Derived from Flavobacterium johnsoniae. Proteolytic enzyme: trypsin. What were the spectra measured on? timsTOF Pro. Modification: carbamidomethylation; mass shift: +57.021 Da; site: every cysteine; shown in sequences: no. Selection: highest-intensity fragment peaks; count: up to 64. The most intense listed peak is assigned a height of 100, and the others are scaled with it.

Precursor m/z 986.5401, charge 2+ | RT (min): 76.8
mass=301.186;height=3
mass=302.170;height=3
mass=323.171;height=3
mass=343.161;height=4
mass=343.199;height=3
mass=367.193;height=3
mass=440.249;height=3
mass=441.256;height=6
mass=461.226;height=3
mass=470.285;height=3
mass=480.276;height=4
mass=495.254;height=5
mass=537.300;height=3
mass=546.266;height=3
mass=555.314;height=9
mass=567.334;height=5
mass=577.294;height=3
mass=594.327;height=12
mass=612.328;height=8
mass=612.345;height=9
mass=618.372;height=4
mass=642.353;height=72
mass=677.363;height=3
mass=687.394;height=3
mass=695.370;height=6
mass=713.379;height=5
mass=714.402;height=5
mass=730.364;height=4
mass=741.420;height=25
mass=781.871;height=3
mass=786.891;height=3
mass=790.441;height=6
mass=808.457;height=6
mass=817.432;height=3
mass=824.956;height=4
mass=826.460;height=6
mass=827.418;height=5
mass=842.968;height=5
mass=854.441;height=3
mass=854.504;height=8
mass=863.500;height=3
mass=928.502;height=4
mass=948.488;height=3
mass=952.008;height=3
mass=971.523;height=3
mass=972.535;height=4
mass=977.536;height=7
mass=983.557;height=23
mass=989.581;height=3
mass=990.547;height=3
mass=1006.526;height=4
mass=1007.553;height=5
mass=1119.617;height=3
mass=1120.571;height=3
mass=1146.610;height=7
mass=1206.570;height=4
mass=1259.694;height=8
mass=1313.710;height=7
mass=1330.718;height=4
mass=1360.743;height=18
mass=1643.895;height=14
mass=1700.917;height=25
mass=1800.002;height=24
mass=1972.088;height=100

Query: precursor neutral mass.
1971.066 Da; that is (m/z − 1.00728) times 2.

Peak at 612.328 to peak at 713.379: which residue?
The residue mass of threonine (T) is 101.048, which matches the gap of 101.051.

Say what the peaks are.
495.254 is b6-H2O, 594.327 is b7-H2O, 612.328 is b7, 642.353 is y6, 695.370 is b8-H2O, 713.379 is b8, 741.420 is y7, 808.457 is b9-H2O, 826.460 is b9, 854.504 is y8, 971.523 is b10-H2O, 977.536 is p-H2O^2, 983.557 is y9, 1146.610 is y10, 1259.694 is y11, 1330.718 is b13, 1360.743 is y12, 1643.895 is y15, 1700.917 is y16, 1800.002 is y17

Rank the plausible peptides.
ATVGPSVTLYEIVPEAGIR
Confidence in the match: 0.99